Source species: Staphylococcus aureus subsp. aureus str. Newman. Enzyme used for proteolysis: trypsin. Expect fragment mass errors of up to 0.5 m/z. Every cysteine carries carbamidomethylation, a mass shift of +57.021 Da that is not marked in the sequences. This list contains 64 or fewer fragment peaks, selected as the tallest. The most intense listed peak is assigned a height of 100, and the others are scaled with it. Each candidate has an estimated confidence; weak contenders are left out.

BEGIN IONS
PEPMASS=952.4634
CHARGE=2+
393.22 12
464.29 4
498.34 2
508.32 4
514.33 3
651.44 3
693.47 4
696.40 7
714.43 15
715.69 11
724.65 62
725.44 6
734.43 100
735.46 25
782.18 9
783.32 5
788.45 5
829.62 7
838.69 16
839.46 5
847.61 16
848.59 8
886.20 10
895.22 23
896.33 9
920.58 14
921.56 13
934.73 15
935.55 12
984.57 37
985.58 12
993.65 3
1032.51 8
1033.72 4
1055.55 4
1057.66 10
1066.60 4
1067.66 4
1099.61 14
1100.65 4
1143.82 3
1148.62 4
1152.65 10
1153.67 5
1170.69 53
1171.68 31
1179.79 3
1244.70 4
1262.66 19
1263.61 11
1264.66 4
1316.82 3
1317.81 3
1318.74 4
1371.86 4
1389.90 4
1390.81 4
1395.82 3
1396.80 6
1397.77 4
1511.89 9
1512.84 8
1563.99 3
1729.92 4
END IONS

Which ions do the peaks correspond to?
393.22 (y3), 508.32 (y4), 734.43 (y6), 847.61 (y7), 984.57 (y8), 1099.61 (y9), 1262.66 (y10), 724.65 (y12++), 782.18 (y13++), 838.69 (y14++), 895.22 (y15++), 514.33 (b5), 920.58 (b8), 1057.66 (b9), 1170.69 (b10), 1396.80 (b12), 1511.89 (b13), 1729.92 (b15), 1244.70 (y10-H2O), 886.20 (y15-H2O++), 788.45 (b7-NH3), 1152.65 (b10-H2O), 735.46 (y6 isotope), 848.59 (y7 isotope), 985.58 (y8 isotope), 1100.65 (y9 isotope), 1171.68 (b10 isotope), 1263.61 (y10 isotope), 1397.77 (b12 isotope), 1512.84 (b13 isotope)

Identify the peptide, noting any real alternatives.
DILDGKYDHIPEDAFR, 99%

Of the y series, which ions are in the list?
y3, y4, y6, y7, y8, y9, y10, y12, y13, y14 and y15.

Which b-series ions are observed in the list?
b5, b8, b9, b10, b12, b13 and b15.

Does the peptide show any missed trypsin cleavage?
Total missed: 1 (after K6).

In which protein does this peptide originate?
ATP synthase subunit beta (atpD, A6QIU7), residues 436 to 451.